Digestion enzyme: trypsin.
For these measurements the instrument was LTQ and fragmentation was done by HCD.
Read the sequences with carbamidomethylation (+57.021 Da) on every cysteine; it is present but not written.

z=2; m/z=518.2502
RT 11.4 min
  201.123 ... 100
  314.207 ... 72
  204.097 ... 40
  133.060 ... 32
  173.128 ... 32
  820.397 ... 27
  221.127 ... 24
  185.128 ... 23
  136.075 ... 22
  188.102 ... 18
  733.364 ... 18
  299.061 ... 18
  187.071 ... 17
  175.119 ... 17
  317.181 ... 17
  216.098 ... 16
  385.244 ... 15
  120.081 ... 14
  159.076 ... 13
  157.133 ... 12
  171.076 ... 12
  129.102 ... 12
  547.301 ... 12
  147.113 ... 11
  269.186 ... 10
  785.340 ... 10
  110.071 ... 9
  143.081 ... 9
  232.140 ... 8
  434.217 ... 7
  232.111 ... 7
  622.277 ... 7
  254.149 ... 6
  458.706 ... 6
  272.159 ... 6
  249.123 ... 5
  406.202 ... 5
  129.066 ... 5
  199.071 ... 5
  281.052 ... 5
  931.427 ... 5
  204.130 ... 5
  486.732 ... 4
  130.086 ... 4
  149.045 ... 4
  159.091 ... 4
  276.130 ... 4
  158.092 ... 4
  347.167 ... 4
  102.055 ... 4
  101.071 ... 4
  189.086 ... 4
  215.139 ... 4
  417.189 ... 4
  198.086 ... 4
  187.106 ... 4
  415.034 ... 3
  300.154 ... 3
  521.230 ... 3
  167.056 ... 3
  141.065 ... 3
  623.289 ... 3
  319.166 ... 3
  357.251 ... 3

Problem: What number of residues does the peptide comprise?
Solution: 9 residues.

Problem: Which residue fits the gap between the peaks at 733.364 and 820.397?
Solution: Gap 87.033: serine (S), residue mass 87.032.

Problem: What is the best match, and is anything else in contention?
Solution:
1. NTSGELCVR (prob. 0.99)

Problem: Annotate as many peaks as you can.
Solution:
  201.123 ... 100 none
  314.207 ... 72 none
  204.097 ... 40 none
  133.060 ... 32 none
  173.128 ... 32 none
  820.397 ... 27 y7
  221.127 ... 24 none
  185.128 ... 23 none
  136.075 ... 22 none
  188.102 ... 18 a2
  733.364 ... 18 y6
  299.061 ... 18 none
  187.071 ... 17 none
  175.119 ... 17 y1
  317.181 ... 17 none
  216.098 ... 16 b2
  385.244 ... 15 none
  120.081 ... 14 none
  159.076 ... 13 none
  157.133 ... 12 none
  171.076 ... 12 none
  129.102 ... 12 none
  547.301 ... 12 y4
  147.113 ... 11 none
  269.186 ... 10 none
  785.340 ... 10 none
  110.071 ... 9 none
  143.081 ... 9 none
  232.140 ... 8 none
  434.217 ... 7 y3
  232.111 ... 7 none
  622.277 ... 7 none
  254.149 ... 6 none
  458.706 ... 6 none
  272.159 ... 6 none
  249.123 ... 5 none
  406.202 ... 5 none
  129.066 ... 5 none
  199.071 ... 5 b2-NH3
  281.052 ... 5 none
  931.427 ... 5 none
  204.130 ... 5 none
  486.732 ... 4 none
  130.086 ... 4 none
  149.045 ... 4 none
  159.091 ... 4 none
  276.130 ... 4 none
  158.092 ... 4 y1-NH3
  347.167 ... 4 none
  102.055 ... 4 imm E
  101.071 ... 4 none
  189.086 ... 4 none
  215.139 ... 4 none
  417.189 ... 4 y3-NH3
  198.086 ... 4 b2-H2O
  187.106 ... 4 none
  415.034 ... 3 none
  300.154 ... 3 none
  521.230 ... 3 none
  167.056 ... 3 none
  141.065 ... 3 none
  623.289 ... 3 none
  319.166 ... 3 none
  357.251 ... 3 none

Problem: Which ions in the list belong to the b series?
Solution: b2.

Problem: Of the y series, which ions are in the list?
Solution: y1, y3, y4, y6 and y7.